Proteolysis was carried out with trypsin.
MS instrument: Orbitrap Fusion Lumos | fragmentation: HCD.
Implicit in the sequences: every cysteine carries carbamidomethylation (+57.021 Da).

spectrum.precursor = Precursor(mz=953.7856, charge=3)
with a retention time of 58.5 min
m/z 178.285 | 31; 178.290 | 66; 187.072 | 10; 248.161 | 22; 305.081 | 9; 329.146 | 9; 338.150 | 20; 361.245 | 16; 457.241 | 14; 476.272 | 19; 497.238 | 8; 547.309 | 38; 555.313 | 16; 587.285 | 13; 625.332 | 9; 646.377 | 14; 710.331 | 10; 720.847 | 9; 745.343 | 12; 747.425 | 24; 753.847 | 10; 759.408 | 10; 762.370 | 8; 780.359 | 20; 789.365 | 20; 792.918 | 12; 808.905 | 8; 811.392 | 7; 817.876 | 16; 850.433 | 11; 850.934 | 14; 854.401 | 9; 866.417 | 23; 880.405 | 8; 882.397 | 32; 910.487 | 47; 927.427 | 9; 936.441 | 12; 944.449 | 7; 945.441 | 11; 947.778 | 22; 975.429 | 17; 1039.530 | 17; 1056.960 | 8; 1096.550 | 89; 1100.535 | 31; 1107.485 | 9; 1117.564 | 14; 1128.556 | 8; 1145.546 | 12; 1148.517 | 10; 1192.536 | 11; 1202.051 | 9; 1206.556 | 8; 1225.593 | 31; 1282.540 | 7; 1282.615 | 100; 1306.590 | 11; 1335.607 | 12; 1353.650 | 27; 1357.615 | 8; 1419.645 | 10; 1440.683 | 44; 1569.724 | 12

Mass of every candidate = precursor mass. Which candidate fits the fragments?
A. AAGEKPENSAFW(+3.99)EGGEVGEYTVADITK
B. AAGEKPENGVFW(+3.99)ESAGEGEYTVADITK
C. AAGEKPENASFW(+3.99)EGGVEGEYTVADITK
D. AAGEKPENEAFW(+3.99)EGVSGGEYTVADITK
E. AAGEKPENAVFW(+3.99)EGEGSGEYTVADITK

B - AAGEKPENGVFW(+3.99)ESAGEGEYTVADITK.

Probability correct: 0.90
Annotated peaks: 248.161: y2; 361.245: y3; 476.272: y4; 547.309: y5; 646.377: y6; 747.425: y7; 910.487: y8; 1039.530: y9; 1096.550: y10; 1225.593: y11; 1282.615: y12; 1353.650: y13; 1440.683: y14; 720.847: y14²⁺; 1569.724: y15; 880.405: y16²⁺; 1202.051: y22²⁺; 329.146: b4; 457.241: b5; 854.401: b9; 1100.535: b11; 1419.645: b13; 710.331: b13²⁺; 753.847: b14²⁺; 789.365: b15²⁺; 817.876: b16²⁺; 882.397: b17²⁺; 975.429: b19²⁺; 1056.960: b20²⁺; 1107.485: b21²⁺; 1192.536: b23²⁺; 1306.590: b25²⁺; 780.359: b8-NH3; 936.441: b10-NH3; 947.778: prec-H2O³⁺; 187.072: internal GE; 338.150: internal FW(+3.99); 497.238: internal PENGV